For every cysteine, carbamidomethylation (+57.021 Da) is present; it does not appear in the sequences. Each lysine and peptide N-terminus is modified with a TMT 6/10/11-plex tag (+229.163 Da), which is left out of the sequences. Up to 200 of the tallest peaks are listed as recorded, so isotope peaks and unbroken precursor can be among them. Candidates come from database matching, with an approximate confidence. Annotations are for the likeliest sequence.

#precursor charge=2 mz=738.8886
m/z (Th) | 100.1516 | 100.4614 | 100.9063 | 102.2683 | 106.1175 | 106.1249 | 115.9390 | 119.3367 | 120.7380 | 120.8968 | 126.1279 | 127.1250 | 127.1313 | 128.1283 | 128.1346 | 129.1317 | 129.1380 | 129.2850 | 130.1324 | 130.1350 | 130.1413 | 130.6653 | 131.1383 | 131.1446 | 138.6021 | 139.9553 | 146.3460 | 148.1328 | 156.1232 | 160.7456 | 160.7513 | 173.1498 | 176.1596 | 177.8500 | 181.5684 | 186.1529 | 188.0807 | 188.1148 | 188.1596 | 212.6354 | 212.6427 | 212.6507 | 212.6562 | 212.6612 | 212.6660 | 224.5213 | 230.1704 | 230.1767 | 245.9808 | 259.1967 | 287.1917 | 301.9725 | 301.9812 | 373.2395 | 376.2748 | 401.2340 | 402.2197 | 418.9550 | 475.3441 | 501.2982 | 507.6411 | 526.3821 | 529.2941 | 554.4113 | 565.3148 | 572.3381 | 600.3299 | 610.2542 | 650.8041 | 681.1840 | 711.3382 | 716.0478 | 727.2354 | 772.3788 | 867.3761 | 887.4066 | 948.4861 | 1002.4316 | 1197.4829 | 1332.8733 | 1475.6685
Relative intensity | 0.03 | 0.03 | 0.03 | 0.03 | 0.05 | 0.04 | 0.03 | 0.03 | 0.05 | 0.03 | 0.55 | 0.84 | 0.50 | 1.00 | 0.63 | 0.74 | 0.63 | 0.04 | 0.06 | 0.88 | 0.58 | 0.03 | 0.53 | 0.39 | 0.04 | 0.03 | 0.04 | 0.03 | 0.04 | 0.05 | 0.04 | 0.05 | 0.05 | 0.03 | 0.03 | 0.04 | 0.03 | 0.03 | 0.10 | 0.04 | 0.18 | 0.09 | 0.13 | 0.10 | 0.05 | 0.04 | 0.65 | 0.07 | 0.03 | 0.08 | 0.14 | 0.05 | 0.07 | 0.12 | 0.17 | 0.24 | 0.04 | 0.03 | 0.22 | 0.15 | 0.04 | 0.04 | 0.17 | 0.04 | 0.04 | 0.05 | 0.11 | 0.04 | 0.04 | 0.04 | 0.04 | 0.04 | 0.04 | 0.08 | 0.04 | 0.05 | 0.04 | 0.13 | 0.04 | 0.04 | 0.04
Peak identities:
ion	m/z
y1 +K	376.2748
y2 +V	475.3441
y7	948.4861
b1 +G	287.1917
b2 +N	401.2340
b3 +Q	529.2941
b4 +A	600.3299
b6 +GD	772.3788
b7 +D	887.4066
b8 +D	1002.4316
a1	259.1967
a2	373.2395
a3	501.2982
a4	572.3381
intact tag	230.1704
reporter	126.1279
reporter	127.1250
reporter	127.1313
reporter	128.1283
reporter	128.1346
reporter	129.1317
reporter	129.1380
reporter	130.1324
reporter	130.1350
reporter	130.1413
reporter	131.1383
reporter	131.1446
Sequence: GNQAGDDDVK (firm)
Modifications: only the fixed ones
Elemental formula: C55[13C]8H103N15[15N]2O23
Error: +0.3 ppm
Explained intensity: 79%
Order not shown by the fragments: G5-D6

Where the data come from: Taxon: Drosophila melanogaster. Sample conditions: material: whole embryos; time: 3-5 h after egg laying (post-MZT); extract: iPOND streptavidin pull-down of EdU-labelled nascent chromatin; multiplexed conditions: EdU pulse and thymidine chase replicates. The sample was digested using trypsin. MS/MS fragmentation: HCD.